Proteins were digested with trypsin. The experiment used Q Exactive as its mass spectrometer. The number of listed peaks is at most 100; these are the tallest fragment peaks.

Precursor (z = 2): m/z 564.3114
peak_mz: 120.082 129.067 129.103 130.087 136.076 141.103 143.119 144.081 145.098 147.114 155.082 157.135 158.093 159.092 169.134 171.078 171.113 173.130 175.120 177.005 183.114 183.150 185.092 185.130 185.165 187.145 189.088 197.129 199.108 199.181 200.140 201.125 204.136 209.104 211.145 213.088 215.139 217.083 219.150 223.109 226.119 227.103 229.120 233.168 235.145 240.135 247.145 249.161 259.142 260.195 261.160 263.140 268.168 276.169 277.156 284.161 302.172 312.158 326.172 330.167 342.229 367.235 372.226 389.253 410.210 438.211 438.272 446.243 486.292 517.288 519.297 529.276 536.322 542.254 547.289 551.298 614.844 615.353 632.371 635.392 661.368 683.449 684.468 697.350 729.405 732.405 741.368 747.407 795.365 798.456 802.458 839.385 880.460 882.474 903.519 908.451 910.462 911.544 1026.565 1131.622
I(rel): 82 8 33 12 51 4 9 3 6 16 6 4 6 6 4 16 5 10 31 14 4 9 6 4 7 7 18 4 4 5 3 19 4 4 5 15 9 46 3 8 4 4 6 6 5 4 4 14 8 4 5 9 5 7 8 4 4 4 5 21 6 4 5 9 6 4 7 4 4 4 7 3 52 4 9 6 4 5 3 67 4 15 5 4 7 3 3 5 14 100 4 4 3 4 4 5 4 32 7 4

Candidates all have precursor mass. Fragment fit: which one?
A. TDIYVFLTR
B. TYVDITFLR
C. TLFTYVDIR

Select A (TDIYVFLTR). Totals of matched b and y ions: 10 for A, 3 for B and 3 for C.

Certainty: 99%
Fragment matches:
120.082,imm F
136.076,imm Y
158.093,y1-NH3
175.120,y1
187.145,internal-LT-CO
189.088,a2
197.129,internal-LT-H2O
201.125,internal-DI-CO
215.139,internal-LT
217.083,b2
219.150,internal-VF-CO
229.120,internal-DI
233.168,internal-FL-CO
235.145,internal-YV-CO
247.145,internal-VF
249.161,internal-IY-CO
259.142,y2-NH3
261.160,internal-FL
263.140,internal-YV
276.169,y2
277.156,internal-IY
302.172,a3
312.158,b3-H2O
330.167,b3
372.226,y3-NH3
389.253,y3
410.210,internal-YVF
519.297,y4-NH3
536.322,y4
635.392,y5
798.456,y6
911.544,y7
1026.565,y8